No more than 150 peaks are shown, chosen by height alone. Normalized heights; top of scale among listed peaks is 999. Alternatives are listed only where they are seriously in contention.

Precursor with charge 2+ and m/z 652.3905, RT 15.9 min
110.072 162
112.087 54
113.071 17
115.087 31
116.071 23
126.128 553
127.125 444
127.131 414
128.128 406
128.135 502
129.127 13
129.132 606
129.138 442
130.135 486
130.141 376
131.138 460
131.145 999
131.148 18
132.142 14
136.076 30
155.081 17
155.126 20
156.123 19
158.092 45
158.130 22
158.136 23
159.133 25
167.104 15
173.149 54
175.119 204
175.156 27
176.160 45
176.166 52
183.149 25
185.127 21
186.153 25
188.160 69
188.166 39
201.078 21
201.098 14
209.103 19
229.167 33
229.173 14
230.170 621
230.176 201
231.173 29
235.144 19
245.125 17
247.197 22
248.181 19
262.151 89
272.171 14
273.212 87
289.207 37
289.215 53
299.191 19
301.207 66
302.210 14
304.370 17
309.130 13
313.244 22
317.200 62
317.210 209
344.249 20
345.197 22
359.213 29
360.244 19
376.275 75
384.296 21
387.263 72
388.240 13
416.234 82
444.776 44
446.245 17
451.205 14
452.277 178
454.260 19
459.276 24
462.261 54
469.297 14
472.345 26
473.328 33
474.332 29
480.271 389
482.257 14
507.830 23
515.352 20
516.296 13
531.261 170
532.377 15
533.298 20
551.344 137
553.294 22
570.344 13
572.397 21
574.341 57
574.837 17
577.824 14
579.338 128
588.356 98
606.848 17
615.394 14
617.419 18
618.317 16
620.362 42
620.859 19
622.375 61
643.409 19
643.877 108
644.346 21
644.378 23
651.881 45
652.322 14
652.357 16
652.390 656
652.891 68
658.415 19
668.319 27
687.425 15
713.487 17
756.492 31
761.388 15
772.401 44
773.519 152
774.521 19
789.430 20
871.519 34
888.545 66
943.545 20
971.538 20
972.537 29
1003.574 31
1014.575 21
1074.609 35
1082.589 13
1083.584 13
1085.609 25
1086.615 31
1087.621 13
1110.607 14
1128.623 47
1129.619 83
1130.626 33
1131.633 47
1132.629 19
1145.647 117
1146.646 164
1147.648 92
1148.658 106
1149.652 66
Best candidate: [TMT6plex]-ADDIQK[TMT6plex]R
Conf.: more likely than not, 70%
Other contenders: [TMT6plex]-ADDLQK[TMT6plex]R (less likely, 25%)
The sequence fits with Ile and with Leu.
Marked peaks (top candidate):
112.087 → Imm-R-NH3
126.128 → reporter
127.125 → reporter
127.131 → reporter
128.128 → reporter
128.135 → reporter
129.127 → reporter
129.132 → reporter
129.138 → reporter
130.135 → reporter
130.141 → reporter
131.138 → reporter
131.145 → reporter
131.148 → reporter
132.142 → reporter 13C
158.092 → y1-NH3
175.119 → y1
230.170 → cleaved tag
231.173 → cleaved tag 13C
273.212 → a1
301.207 → b1
302.210 → b1 13C
387.263 → y4 2+
388.240 → a2
416.234 → b2
444.776 → y5 2+
515.352 → y2-NH3
531.261 → b3
532.377 → y2
643.409 → y3-NH3
643.877 → parent-NH3 2+
644.346 → b4
644.378 → parent-NH3 2+ 13C
652.390 → parent 2+
652.891 → parent 2+ 13C
756.492 → y4-NH3
772.401 → b5
773.519 → y4
774.521 → y4 13C
871.519 → y5-NH3
888.545 → y5
1003.574 → y6

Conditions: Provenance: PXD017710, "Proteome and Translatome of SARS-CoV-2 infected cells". This sample is of Homo sapiens origin. Methanol/chloroform precipitation, urea lysis, LysC/trypsin digestion, C18 SepPak desalting, TMT labelling, pooling, high-pH reversed-phase fractionation (8 fractions); Q Exactive HF. Experimental condition: run type: fraction series; material: cells; fraction: 3. Protease used: trypsin. The peptide ions were fragmented by HCD; the mass spectrometer was Q Exactive HF.